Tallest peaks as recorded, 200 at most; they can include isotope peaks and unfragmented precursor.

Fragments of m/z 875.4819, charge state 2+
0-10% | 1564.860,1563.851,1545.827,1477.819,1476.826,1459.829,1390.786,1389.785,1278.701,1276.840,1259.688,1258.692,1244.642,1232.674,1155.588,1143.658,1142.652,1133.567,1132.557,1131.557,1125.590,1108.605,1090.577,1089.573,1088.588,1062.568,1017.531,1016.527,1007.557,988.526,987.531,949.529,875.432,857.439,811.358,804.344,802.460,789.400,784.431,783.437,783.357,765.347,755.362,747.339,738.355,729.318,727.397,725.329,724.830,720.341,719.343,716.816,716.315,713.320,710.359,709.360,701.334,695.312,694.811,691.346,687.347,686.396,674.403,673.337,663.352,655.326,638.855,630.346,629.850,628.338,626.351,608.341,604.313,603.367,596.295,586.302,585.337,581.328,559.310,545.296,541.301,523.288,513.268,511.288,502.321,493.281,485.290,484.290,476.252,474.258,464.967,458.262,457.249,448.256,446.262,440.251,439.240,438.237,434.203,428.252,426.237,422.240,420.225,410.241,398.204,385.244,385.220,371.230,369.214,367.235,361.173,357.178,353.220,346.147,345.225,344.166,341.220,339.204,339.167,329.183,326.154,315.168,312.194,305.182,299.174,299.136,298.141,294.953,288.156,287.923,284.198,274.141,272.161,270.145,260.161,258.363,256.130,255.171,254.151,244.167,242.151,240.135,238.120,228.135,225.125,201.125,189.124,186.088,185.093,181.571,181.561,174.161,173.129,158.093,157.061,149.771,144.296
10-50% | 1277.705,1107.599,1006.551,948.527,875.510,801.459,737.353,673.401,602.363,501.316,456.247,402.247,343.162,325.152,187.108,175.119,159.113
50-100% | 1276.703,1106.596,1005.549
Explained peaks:
158.093	y1-NH3
159.113	a2
173.129	internal SI-CO
175.119	y1
187.108	b2
201.125	internal SI
228.135	internal GK[Acetyl]
244.167	internal K[Acetyl]T-CO
254.151	internal K[Acetyl]T-H2O
256.130	b3-H2O
270.145	internal SSI-H2O
272.161	internal K[Acetyl]T
274.141	b3
284.198	internal IK[Acetyl]
288.156	internal SSI
329.183	internal K[Acetyl]TG
343.162	b4-H2O
344.166	b4-H2O isotope
345.225	y2
353.220	internal SIK[Acetyl]-H2O
361.173	b4
367.235	internal IK[Acetyl]T-H2O
371.230	internal SIK[Acetyl]
385.220	y3-NH3
385.244	internal IK[Acetyl]T
402.247	y3
428.252	internal TVGK[Acetyl]
434.203	internal TGFQ
446.262	a5
456.247	b5-H2O
457.249	b5-H2O isotope
458.262	internal SSIK[Acetyl]
474.258	b5
476.252	internal K[Acetyl]TGF
484.290	y4-NH3
501.316	y4
502.321	y4 isotope
585.337	y5-NH3
602.363	y5
603.367	y5 isotope
626.351	b6-H2O
629.850	y11-H2O²⁺
630.346	y11-H2O²⁺ isotope
638.855	y11²⁺
673.401	y6
674.403	y6 isotope
686.396	y12-H2O²⁺
727.397	b7-H2O
801.459	y7
802.460	y7 isotope
948.527	y8
949.529	y8 isotope
987.531	y9-H2O
988.526	y9-NH3
1005.549	y9
1006.551	y9 isotope
1007.557	y9 2nd isotope
1088.588	y10-H2O
1089.573	y10-NH3
1090.577	y10-NH3 isotope
1106.596	y10
1107.599	y10 isotope
1108.605	y10 2nd isotope
1258.692	y11-H2O
1259.688	y11-NH3
1276.703	y11
1277.705	y11 isotope
1278.701	y11 2nd isotope
1389.785	y12
1390.786	y12 isotope
1476.826	y13
1477.819	y13 isotope
1563.851	y14
1564.860	y14 isotope
Likeliest peptide: SVSSIK[Acetyl]TGFQATVGK[Acetyl]R
Est. probability: 90%
PTMs: acetylation on K6 and acetylation on K15; Monoisotopic mass: 1748.9421 Da; Matched intensity: 72%; Bond coverage: 14 of 15; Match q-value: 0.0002; Taxon: Saccharomyces cerevisiae; Neutral mass: 1748.949 Da

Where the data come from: Origin (species): Saccharomyces cerevisiae. Conditions of this sample: material: cells; medium: medium lacking leucine and uracil. Cleaved with trypsin. Fragmentation: HCD; instrument: Orbitrap Eclipse.